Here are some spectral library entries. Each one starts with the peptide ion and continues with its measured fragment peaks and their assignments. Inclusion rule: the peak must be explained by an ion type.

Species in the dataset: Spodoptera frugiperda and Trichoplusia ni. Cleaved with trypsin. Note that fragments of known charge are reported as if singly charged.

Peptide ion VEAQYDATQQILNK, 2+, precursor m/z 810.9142
129.1029 13 y(1)-H2O
147.1133 12 y(1)
200.1032 15 internal-AQ
201.1235 47 a(2)
229.1186 60 b(2)
261.1532 16 y(2)
300.1558 13 b(3)
374.2433 25 y(3)
487.3211 23 y(4)
615.3807 15 y(5)
1030.5504 51 y(9)
1193.6271 100 y(10)
Match confidence: confident, 99%

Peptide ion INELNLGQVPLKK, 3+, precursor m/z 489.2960
129.1025 38 y(1)-H2O
130.0861 10 y(1)-NH3
147.1127 34 y(1)
211.1080 12 b(2)-NH3
228.1350 48 b(2)
275.2082 10 y(2)
339.2418 18 internal-PLK
341.2200 48 internal-LNL
357.1779 23 b(3)
485.3452 100 y(4)
676.8965 10 y(12) 2+
769.4954 60 y(7)
996.6175 18 y(9)
Match confidence: confident, 99%

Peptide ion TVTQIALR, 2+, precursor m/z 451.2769
173.1289 61 a(2)
175.1194 6 y(1)
201.1238 13 b(2)
212.1035 1 internal-TQ-H2O
230.1140 8 internal-TQ
271.1769 2 y(2)-NH3
288.2035 2 y(2)
302.1713 1 b(3)
342.2143 2 y(3)-NH3
343.1981 2 internal-TQI
359.2409 11 y(3)
414.2354 2 internal-TQIA
455.2986 1 y(4)-NH3
472.3252 22 y(4)
583.3575 5 y(5)-NH3
600.3841 15 y(5)
683.4214 1 y(6)-H2O
684.4089 2 y(6)-NH3
701.4316 100 y(6)
782.4904 3 y(7)-H2O
800.5014 2 y(7)
Match confidence: confident, 99%